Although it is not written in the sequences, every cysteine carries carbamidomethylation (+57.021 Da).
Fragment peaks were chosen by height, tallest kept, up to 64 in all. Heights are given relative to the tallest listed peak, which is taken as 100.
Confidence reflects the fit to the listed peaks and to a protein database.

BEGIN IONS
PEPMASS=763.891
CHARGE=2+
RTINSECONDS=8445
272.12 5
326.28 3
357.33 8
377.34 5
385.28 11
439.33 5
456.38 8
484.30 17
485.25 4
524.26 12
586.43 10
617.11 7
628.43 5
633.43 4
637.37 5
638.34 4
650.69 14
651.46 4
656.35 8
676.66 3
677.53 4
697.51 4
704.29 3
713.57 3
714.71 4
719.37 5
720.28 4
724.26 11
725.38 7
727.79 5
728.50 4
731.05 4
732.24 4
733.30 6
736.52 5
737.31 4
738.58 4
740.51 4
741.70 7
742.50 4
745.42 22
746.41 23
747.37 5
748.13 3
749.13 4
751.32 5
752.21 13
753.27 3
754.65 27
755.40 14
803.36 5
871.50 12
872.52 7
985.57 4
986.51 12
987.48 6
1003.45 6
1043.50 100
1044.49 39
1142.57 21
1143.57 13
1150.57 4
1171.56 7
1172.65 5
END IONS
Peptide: VGDLVGDFSLFTEK 99%
Molecular formula: C70H107N15O23
Calculated monoisotopic mass: 1525.7664 Da
Precursor neutral mass: 1525.767 Da
Order not shown by the fragments: V1-D3, T12-K14
Peak annotations: 272.12 (b3) | 357.33 (a4) | 377.34 (y3) | 385.28 (b4) | 456.38 (a5) | 484.30 (b5) | 485.25 (b5 M+1) | 524.26 (y4) | 637.37 (y5) | 656.35 (b7) | 724.26 (y6) | 725.38 (y6 M+1) | 803.36 (b8) | 871.50 (y7) | 985.57 (b10-H2O) | 986.51 (y8) | 987.48 (y8 M+1) | 1003.45 (b10) | 1043.50 (y9) | 1044.49 (y9 M+1) | 1142.57 (y10) | 1143.57 (y10 M+1) | 1150.57 (b11)

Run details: Taxonomy: Magallana gigas. Experimental condition: material: gill mitochondria; extract: phosphoprotein-enriched mitochondrial proteins. Proteolytic enzyme: trypsin. The peptide ions were fragmented by CID. MS2 resolution: low (0.5 m/z tolerance).